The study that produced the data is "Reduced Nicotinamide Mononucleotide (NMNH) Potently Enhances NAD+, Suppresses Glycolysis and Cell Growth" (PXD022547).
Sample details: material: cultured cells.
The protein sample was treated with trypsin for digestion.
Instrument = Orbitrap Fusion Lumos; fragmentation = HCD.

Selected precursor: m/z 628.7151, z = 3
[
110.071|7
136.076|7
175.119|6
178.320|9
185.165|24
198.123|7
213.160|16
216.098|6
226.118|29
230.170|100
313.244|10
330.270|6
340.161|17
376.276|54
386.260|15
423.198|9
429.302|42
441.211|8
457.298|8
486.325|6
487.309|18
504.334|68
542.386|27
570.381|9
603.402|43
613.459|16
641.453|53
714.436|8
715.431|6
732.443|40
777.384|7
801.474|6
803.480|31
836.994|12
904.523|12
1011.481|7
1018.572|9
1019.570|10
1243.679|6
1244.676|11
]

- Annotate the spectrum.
  a2 at 185.165 | PQ-CO internal at 198.123 | b2 at 213.160 | NT internal at 216.098 | PQ internal at 226.118 | whole tag at 230.170 | PQN internal at 340.161 | y1 at 376.276 | AK(tmt) internal at 429.302 | PQNT internal at 441.211 | y2-H2O at 486.325 | y2-NH3 at 487.309 | y2 at 504.334 | LAK(tmt) internal at 542.386 | y3 at 603.402 | a4 at 613.459 | b4 at 641.453 | y4-H2O at 714.436 | y4 at 732.443 | y5 at 803.480 | y6 at 904.523 | y7 at 1018.572 | y7 13C at 1019.570 | y9 at 1243.679

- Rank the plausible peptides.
  VLAK(tmt)PQNTAEVQK(tmt)
How sure: 99%

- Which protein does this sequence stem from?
  Poliovirus receptor (PVR, P15151), residues 141 to 153.

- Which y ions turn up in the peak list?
  y1, y2, y3, y4, y5, y6, y7 and y9.